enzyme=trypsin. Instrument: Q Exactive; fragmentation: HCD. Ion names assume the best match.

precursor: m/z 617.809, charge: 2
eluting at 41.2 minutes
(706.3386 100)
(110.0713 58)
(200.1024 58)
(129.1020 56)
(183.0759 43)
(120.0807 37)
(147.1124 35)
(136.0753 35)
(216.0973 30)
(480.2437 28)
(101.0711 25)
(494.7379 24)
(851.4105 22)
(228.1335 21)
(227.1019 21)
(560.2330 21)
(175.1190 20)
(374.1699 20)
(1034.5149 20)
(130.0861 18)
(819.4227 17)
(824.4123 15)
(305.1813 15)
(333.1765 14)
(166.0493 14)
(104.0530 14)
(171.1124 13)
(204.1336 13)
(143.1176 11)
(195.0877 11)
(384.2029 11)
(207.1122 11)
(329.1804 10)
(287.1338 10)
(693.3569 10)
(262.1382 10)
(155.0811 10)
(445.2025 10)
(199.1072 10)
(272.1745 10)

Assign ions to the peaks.
y1 147.1124, y2 204.1336, y3 305.1813, y8 851.4105, y9++ 494.7379, b3 384.2029, y1-H2O 129.1020, y1-NH3 130.0861, immonium Q 101.0711, immonium M 104.0530, immonium H 110.0713, immonium F 120.0807

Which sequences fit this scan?
VFHGMVMQTGK (fairly high)
Likely interfering peptide: AQSQIPEFADK, charge 2, m/z 617.31; its peaks: b2 200.1024, y2 262.1382, b3 287.1338, y3 333.1765, y4 480.2437, y6 706.3386, y7 819.4227, y9 1034.5149